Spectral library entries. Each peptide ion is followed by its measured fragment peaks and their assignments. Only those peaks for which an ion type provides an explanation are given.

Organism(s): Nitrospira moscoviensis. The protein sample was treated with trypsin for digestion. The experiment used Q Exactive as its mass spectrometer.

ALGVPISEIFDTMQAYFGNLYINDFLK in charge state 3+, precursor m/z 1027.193
<peaks>
Masse 211.145 Int. 12 "internal PI"
Masse 242.150 Int. 100 "b3"
Masse 260.107 Int. 12 "internal MQ"
Masse 260.197 Int. 15 "y2"
Masse 285.156 Int. 12 "internal GNL"
Masse 298.176 Int. 13 "internal PIS"
Masse 313.224 Int. 73 "a4"
Masse 319.141 Int. 15 "internal FGN"
Masse 330.168 Int. 10 "internal ISE"
Masse 341.219 Int. 33 "b4"
Masse 343.163 Int. 9 "internal IND"
Masse 377.146 Int. 14 "internal NDF"
Masse 391.199 Int. 10 "internal NLY"
Masse 407.267 Int. 17 "y3"
Masse 427.220 Int. 35 "internal PISE"
Masse 490.229 Int. 9 "internal INDF"
Masse 522.295 Int. 20 "y4"
Masse 540.303 Int. 27 "internal PISEI"
Masse 619.316 Int. 8 "y5-NH3"
Masse 636.340 Int. 39 "y5"
Masse 687.374 Int. 13 "internal PISEIF"
Masse 749.424 Int. 37 "y6"
Masse 880.522 Int. 9 "b9"
Masse 912.485 Int. 47 "y7"
Masse 1025.572 Int. 13 "y8"
Masse 1139.614 Int. 12 "y9"
Masse 1179.599 Int. 9 "y10-NH3"
Masse 1196.633 Int. 40 "y10"
Masse 1243.657 Int. 9 "b12"
Masse 1343.702 Int. 25 "y11"
Masse 1506.762 Int. 14 "y12"
Masse 1577.803 Int. 9 "y13"
</peaks>
Estimated confidence: 0.99

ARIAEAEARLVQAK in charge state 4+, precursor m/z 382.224
<peaks>
Masse 129.103 Int. 100 "y1-H2O"
Masse 130.087 Int. 53 "y1-NH3"
Masse 147.113 Int. 96 "y1"
Masse 211.119 Int. 37 "b2-NH3"
Masse 218.150 Int. 16 "y2"
Masse 228.146 Int. 35 "b2"
Masse 313.235 Int. 13 "a3"
Masse 329.180 Int. 7 "y3-NH3"
Masse 341.229 Int. 20 "b3"
Masse 384.273 Int. 12 "a4"
Masse 393.254 Int. 12 "y7++"
Masse 412.267 Int. 20 "b4"
Masse 493.289 Int. 8 "y9++"
Masse 541.309 Int. 14 "b5"
</peaks>
Estimated confidence: 0.90

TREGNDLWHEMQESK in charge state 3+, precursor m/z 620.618
<peaks>
Masse 129.103 Int. 100 "y1-H2O"
Masse 130.087 Int. 16 "y1-NH3"
Masse 147.113 Int. 15 "y1"
Masse 159.092 Int. 43 "immonium W"
Masse 216.134 Int. 7 "y2-H2O"
Masse 234.145 Int. 26 "y2"
Masse 241.130 Int. 6 "b2-NH3"
Masse 258.109 Int. 5 "internal QE"
Masse 267.110 Int. 11 "internal HE"
Masse 337.150 Int. 6 "b6++"
Masse 345.179 Int. 7 "y3-H2O"
Masse 444.700 Int. 11 "y7++"
Masse 555.260 Int. 8 "b9++"
Masse 622.291 Int. 10 "y5"
Masse 673.291 Int. 60 "b6"
Masse 685.309 Int. 5 "b11++"
Masse 733.323 Int. 5 "y6-H2O"
Masse 751.333 Int. 12 "y6"
Masse 786.374 Int. 26 "b7"
Masse 888.390 Int. 15 "y7"
Masse 944.457 Int. 15 "a8"
Masse 972.454 Int. 21 "b8"
</peaks>
Estimated confidence: 0.99